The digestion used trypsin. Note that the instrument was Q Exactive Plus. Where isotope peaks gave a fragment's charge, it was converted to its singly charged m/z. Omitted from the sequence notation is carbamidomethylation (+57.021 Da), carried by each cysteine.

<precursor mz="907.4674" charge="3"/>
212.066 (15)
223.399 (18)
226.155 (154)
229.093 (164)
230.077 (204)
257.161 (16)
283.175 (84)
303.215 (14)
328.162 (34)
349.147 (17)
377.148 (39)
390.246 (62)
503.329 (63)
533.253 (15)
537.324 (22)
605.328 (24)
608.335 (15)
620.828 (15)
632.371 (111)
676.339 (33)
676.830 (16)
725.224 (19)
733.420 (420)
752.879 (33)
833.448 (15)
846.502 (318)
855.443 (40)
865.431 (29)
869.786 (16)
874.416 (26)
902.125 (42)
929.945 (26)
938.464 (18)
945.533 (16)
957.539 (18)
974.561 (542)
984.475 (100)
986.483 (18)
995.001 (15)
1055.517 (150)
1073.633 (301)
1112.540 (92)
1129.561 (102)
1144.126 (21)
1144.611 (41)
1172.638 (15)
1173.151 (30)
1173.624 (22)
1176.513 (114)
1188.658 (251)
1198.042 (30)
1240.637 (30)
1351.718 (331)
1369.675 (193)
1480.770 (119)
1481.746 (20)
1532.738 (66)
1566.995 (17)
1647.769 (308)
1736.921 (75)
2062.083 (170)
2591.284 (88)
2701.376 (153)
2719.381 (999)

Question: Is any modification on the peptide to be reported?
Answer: None.

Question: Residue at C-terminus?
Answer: K = lysine.

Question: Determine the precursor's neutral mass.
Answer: 2719.380 Da, the result of (m/z minus 1.00728) times 3.

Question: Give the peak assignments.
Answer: 303.215 (y2 +RK), 390.246 (y3 +S), 503.329 (y4 +I), 632.371 (y5 +E), 733.420 (y6 +T), 846.502 (y7 +I), 974.561 (y8 +Q), 1073.633 (y9 +V), 537.324 (y9²⁺), 1188.658 (y10 +D), 1351.718 (y11 +Y), 1480.770 (y12 +E), 833.448 (y14²⁺ +GK), 1736.921 (y15 +A), 2062.083 (y18 +PVE), 1144.126 (y20²⁺ +PK), 1172.638 (y21²⁺ +G), 230.077 (b2 +DN), 377.148 (b3 +F), 855.443 (b8), 984.475 (b9 +E), 1055.517 (b10 +A), 1112.540 (b11 +G), 1240.637 (b12 +K), 620.828 (b12²⁺), 1369.675 (b13 +E), 1532.738 (b14 +Y), 1647.769 (b15 +D), 957.539 (y8-NH3), 212.066 (b2-H2O), 676.339 (b13-H2O²⁺), 676.830 (b13-NH3²⁺), 349.147 (a3), 226.155 (internal PK), 257.161 (internal AGK), 283.175 (internal GPK)

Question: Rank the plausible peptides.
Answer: {"DNFGPKPVEAGKEYDVQITEISRK": 0.99}